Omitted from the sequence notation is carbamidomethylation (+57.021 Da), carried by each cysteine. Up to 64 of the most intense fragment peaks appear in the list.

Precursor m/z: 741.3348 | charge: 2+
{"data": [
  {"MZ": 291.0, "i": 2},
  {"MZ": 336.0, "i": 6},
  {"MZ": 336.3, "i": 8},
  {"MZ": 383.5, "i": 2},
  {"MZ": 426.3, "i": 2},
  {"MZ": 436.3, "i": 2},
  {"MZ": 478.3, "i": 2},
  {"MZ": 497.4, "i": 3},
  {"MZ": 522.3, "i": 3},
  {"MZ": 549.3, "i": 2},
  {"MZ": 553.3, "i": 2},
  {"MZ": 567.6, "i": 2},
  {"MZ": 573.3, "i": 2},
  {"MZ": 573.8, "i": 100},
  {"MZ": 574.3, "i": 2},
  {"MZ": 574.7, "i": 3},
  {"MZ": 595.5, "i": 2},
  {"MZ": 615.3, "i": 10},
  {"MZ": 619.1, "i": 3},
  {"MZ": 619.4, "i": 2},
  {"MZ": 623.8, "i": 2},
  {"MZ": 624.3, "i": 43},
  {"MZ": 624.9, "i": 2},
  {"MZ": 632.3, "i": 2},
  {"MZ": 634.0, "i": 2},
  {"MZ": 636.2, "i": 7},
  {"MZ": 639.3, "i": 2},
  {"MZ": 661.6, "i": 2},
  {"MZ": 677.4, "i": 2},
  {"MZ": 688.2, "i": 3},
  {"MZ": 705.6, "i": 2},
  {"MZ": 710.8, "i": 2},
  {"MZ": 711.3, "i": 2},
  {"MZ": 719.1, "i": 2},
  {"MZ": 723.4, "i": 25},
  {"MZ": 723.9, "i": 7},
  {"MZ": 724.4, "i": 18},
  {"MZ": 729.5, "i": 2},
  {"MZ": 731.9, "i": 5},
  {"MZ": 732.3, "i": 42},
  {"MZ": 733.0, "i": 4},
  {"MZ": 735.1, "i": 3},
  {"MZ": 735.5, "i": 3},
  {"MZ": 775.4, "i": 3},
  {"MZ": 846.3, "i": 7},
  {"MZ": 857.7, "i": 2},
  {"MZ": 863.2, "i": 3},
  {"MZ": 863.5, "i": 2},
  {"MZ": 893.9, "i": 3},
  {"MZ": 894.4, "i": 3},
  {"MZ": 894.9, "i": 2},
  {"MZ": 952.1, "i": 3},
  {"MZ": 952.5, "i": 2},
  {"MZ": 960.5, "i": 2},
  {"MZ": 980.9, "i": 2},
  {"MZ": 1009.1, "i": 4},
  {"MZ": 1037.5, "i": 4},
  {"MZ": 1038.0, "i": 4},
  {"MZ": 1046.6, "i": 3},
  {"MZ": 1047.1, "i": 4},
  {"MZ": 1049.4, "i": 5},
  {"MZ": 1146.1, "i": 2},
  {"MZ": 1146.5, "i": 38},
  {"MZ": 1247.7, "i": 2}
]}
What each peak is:
522.3  y4
636.2  y5 +N
735.5  y6 +V
1049.4  y9 +GEQ
1146.5  y10 +P
573.8  y10^2
1247.7  y11 +T
624.3  y11^2
336.3  b3 +AYT
615.3  y11-H2O^2
732.3  precursor-H2O^2
Best hit: AYTPGEQVNNCTK [confident, 99%]
Modifications: only the fixed ones | Formula: C61H96N18O23S | Calculated mass: 1480.6616 Da | Matched intensity: 59% | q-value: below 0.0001 | Organism: Prymnesium parvum | Precursor neutral mass: 1480.655 Da

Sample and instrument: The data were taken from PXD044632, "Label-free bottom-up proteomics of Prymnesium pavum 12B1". Species of origin: Prymnesium parvum. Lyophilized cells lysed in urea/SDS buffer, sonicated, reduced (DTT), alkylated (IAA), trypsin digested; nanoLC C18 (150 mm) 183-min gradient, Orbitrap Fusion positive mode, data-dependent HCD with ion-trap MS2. Sample details: strain: 12B1; material: lyophilized cell pellet; extract: tryptic peptides (urea/SDS lysate). The protease here was trypsin. How were the spectra acquired? On Orbitrap Fusion, using CID. Fragments were measured at unit resolution, so match them within 0.5 m/z.